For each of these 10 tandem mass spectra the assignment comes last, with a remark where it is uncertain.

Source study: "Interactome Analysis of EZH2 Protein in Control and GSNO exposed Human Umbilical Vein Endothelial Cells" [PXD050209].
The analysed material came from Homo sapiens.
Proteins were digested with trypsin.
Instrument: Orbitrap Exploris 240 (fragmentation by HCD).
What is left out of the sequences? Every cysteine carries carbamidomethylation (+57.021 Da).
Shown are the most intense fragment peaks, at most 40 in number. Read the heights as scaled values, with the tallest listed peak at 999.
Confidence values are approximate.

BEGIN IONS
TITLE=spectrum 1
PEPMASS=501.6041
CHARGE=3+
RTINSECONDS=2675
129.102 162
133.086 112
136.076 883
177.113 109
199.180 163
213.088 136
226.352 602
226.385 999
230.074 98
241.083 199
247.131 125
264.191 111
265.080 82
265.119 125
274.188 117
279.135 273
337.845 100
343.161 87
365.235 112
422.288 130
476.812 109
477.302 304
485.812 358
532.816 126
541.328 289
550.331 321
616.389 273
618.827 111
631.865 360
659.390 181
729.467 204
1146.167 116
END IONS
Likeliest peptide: [-17.0265]-QEYEQLIAKNRK
Confidence in the match: 90%
Close rivals: none close
What each peak is: 129.102 -> y1-H2O; 136.076 -> Y immonium; 213.088 -> a2; 241.083 -> b2; 365.235 -> y6 2+; 477.302 -> y8-NH3 2+; 485.812 -> y8 2+; 541.328 -> y9-H2O 2+; 550.331 -> y9 2+; 616.389 -> y5; 631.865 -> y10 2+; 729.467 -> y6

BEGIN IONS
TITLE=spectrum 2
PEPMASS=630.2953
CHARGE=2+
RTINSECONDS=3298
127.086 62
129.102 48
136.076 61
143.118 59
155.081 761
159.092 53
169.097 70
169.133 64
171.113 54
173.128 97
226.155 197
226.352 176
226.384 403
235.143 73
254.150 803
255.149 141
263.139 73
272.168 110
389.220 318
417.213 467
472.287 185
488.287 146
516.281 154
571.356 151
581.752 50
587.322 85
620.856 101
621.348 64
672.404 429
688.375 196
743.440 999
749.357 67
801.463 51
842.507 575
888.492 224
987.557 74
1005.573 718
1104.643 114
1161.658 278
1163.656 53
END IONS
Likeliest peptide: KPYTMDPDHR
Confidence in the match: 60%
Close rivals: none close
What each peak is: 136.076 -> Y immonium; 226.155 -> b2; 389.220 -> b3

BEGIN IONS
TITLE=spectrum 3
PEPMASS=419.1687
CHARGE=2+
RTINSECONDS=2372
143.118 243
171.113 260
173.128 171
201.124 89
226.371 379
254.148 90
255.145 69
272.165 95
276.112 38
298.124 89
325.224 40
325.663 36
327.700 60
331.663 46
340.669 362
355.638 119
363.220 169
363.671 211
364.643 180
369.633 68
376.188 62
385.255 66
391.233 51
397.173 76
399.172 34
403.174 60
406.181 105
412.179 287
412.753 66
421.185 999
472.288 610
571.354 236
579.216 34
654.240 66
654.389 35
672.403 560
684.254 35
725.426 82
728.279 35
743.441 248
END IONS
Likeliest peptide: IGGDCCR
Confidence in the match: 60%
Close rivals: none close
What each peak is: 143.118 -> a2; 171.113 -> b2

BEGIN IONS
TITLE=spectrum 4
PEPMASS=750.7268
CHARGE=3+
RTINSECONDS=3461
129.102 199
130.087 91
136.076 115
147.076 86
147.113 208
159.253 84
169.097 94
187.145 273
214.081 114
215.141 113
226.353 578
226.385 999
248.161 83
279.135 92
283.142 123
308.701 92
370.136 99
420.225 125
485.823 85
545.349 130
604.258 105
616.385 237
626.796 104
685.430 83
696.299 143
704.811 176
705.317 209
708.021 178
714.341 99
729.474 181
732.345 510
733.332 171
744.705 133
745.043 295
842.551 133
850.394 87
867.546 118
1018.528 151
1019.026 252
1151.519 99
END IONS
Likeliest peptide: TLNDMRQEYEQLIAKNRK
Confidence in the match: 90%
Close rivals: none close
What each peak is: 129.102 -> y1-H2O; 130.087 -> y1-NH3; 136.076 -> Y immonium; 147.113 -> y1; 187.145 -> a2; 215.141 -> b2; 308.701 -> y5 2+; 545.349 -> y4; 616.385 -> y5; 696.299 -> b11-NH3 2+; 704.811 -> b11 2+; 705.317 -> b11 2+ iso1; 729.474 -> y6; 745.043 -> prec-NH3 3+; 842.551 -> y7; 1018.528 -> y16 2+; 1019.026 -> y16 2+ iso1; 1151.519 -> b9

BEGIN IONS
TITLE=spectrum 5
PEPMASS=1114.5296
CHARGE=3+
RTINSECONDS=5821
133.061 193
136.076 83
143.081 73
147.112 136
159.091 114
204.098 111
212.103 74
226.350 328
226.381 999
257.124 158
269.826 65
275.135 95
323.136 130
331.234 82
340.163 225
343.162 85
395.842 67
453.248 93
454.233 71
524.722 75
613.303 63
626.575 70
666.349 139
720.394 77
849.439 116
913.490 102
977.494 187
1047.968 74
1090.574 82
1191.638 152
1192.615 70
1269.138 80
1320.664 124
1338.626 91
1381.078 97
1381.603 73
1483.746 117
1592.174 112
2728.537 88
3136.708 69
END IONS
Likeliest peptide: [-17.0265]-QVLDNLTMEKSDLEMQYETLQEELM[+15.9949]ALK
Confidence in the match: 90%
Close rivals: none close
What each peak is: 136.076 -> Y immonium; 147.112 -> y1; 331.234 -> y3; 343.162 -> int(LDN); 613.303 -> b11-NH3 2+; 666.349 -> b6; 720.394 -> y6; 849.439 -> y7; 977.494 -> y8; 1090.574 -> y9; 1191.638 -> y10; 1320.664 -> y11; 1338.626 -> y22 2+; 1483.746 -> y12

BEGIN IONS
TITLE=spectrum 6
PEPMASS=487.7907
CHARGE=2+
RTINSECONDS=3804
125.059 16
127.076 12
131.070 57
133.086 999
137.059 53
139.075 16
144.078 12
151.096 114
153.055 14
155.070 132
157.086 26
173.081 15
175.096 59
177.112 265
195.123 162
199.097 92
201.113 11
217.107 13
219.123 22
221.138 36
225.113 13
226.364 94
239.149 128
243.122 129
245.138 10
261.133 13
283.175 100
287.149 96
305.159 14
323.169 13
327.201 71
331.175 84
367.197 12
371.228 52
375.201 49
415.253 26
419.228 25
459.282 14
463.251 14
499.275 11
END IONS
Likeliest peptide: unknown

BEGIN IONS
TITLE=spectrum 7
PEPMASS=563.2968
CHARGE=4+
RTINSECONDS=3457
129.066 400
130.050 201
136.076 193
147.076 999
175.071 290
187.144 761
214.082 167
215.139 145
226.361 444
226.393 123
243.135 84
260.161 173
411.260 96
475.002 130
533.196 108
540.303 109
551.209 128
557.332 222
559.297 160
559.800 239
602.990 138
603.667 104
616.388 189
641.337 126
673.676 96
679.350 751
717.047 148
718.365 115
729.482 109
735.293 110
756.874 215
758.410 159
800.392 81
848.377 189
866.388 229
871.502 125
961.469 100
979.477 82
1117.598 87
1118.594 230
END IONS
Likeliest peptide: TLNDMRQEYEQLIAKNRK
Confidence in the match: 90%
Close rivals: none close
What each peak is: 136.076 -> Y immonium; 187.144 -> a2; 215.139 -> b2; 602.990 -> y14 3+; 616.388 -> y5; 641.337 -> y15 3+; 679.350 -> y16 3+; 717.047 -> y17 3+; 729.482 -> y6

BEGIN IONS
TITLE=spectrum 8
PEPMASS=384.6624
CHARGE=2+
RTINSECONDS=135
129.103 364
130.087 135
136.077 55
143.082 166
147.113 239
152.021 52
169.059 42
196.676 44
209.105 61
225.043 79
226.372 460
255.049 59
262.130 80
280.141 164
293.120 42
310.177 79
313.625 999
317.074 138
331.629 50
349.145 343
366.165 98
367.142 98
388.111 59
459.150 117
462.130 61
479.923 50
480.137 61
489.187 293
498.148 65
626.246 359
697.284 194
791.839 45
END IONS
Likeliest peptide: unassigned

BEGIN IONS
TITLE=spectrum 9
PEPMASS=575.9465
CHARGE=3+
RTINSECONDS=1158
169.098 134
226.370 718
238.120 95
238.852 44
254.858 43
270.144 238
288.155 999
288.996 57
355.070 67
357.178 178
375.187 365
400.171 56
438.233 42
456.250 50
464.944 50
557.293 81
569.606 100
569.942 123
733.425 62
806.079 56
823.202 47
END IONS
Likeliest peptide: no reliable match

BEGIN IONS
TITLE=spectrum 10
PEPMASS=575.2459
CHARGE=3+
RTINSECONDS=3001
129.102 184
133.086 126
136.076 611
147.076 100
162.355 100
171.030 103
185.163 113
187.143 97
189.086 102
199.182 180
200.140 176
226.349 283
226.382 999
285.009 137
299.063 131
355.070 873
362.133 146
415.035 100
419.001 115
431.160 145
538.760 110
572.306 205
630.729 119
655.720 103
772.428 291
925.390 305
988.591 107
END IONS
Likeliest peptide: unknown